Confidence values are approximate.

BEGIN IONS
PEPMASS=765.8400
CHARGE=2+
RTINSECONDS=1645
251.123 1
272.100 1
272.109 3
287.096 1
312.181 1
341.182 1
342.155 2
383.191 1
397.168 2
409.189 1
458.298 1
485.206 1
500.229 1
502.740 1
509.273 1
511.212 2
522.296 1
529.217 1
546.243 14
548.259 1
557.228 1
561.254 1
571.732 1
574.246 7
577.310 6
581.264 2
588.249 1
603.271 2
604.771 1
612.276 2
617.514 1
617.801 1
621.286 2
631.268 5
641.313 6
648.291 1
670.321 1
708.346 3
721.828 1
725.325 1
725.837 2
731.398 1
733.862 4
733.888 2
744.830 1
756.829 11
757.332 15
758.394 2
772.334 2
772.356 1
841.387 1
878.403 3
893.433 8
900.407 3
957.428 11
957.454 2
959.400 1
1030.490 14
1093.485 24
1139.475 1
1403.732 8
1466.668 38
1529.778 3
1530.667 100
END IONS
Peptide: MSAFHGQMGM(+15.99)YVR
Chance of being right: 0.85
Other candidates: none close
Chemical formula: C65H99N19O18S3
Intensity explained: 56%
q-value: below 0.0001
Species: Caulobacter vibrioides
Precursor neutral mass: 1529.665 Da
Order not fixed by the main ion series: M1-A3, F4-H5, G9-R13
Explained peaks: 1530.667 [parent], 757.332 [parent-NH3++], 1030.490 [y9-CH4SO], 756.829 [parent-H2O++], 957.428 [y8], 893.433 [y8-CH4SO], 574.246 [b5], 577.310 [y5-CH4SO], 641.313 [y5], 631.268 [b6], 272.109 [b3-H2O], 900.407 [y7], 621.286 [y10++], 603.271 [a6], 772.356 [y6], 648.291 [y11-NH3++]

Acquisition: The analysed material came from Caulobacter vibrioides NA1000. Conditions of this sample: strain: NA1000; material: whole cells. Proteolysis: trypsin. Acquisition was done on timsTOF Pro.